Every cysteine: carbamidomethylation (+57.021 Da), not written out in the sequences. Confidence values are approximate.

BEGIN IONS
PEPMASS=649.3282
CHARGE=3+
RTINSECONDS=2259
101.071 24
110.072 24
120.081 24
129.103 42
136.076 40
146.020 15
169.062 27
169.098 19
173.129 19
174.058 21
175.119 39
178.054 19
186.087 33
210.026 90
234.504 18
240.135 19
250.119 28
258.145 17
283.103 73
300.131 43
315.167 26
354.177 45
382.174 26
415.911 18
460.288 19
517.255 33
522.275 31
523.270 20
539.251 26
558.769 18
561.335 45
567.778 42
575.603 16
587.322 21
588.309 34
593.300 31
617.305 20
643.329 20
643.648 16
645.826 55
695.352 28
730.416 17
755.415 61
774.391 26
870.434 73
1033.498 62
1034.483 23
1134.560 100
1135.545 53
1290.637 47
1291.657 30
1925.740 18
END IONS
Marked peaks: 175.119 [y1 +R], 460.288 [y4 +ALT], 561.335 [y5 +T], 755.415 [y7 +GH], 870.434 [y8 +D], 1033.498 [y9 +Y], 517.255 [y9^2], 1134.560 [y10 +T], 567.778 [y10^2], 617.305 [y11^2 +V], 1290.637 [y12 +G], 645.826 [y12^2], 695.352 [y13^2 +V], 774.391 [y15^2 +SA], 186.087 [b2 +QG], 300.131 [b3 +N], 558.769 [y10-H2O^2], 169.062 [b2-NH3], 283.103 [b3-NH3], 382.174 [b4-NH3], 539.251 [b6-H2O], 101.071 [a1], 643.329 [precursor-H2O^3], 643.648 [precursor-NH3^3], 240.135 [internal VSA-H2O], 258.145 [internal VSA], 315.167 [internal SAVG], 110.072 [Imm-H], 136.076 [Imm-Y]
Proposed peptides: {"QGNVSAVGVTYDGHTALTR": "99%"}
Formula: C82H132N26O29
Theoretical neutral mass: 1944.9654 Da
Intensity explained: 62%
Backbone bonds with an ion: 13 of 18
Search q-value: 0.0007
Observed mass: 1944.963 Da

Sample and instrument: Enzyme used for proteolysis: trypsin. These are HCD spectra acquired on Q Exactive.